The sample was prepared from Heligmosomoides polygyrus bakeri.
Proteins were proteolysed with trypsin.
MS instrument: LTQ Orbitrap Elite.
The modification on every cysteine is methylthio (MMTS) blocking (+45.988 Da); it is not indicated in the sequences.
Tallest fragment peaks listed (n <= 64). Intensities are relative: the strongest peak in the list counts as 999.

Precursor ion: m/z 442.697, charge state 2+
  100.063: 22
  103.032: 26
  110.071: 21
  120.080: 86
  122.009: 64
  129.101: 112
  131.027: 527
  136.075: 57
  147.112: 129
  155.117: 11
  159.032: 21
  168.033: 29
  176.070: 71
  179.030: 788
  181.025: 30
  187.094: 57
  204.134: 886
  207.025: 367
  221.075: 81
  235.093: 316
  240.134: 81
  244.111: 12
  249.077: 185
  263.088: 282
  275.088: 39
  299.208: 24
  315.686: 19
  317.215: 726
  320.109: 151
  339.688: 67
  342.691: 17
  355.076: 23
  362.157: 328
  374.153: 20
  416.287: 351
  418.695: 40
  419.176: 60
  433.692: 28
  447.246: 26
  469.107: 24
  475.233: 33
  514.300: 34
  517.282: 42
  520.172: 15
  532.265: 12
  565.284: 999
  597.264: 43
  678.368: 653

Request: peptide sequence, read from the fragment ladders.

In neutral form, the 2+ precursor at m/z 442.697 has a mass of 883.379 Da.

Take water plus a proton (19.018) as the start and read the y series from the C-terminus:
y1 147.112: +128.094 = K
y2 204.134: +57.022 = G
y3 317.215: +113.081 = L/I
y4 416.287: +99.072 = V
y5 565.284: +148.997 = C(+45.99)
y6 678.368: +113.084 = L/I
Beyond the last y ion, up to the whole peptide (MH+): 206.02 = tentatively C(+45.99) + G, order unknown

Starting from a proton (1.007), the b series reads from the N-terminus:
b2 207.025: +206.018 = tentatively C(+45.99) + G, order unknown
b3 320.109: +113.084 = L/I
b4 469.107: +148.998 = C(+45.99)

Together the steps give [206.018]LCVLGK, with each open stretch written as its mass. L stands for leucine or isoleucine, which have the same mass.

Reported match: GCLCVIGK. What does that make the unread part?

206.018: GC[Methylthio], 206.018 by calculation
Calculated mass 883.379 Da; observed 883.379 Da.

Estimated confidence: 0.99
Ions assigned:
- y1-H2O, 129.101
- y1, 147.112
- a2, 179.030
- y2, 204.134
- b2, 207.025
- int(CL-CO), 235.093
- int(CL), 263.088
- y3-H2O, 299.208
- y3, 317.215
- b3, 320.109
- y6++, 339.688
- int(LCV), 362.157
- y4, 416.287
- int(CVIG), 419.176
- prec-H2O++, 433.692
- b4, 469.107
- y5, 565.284
- y6, 678.368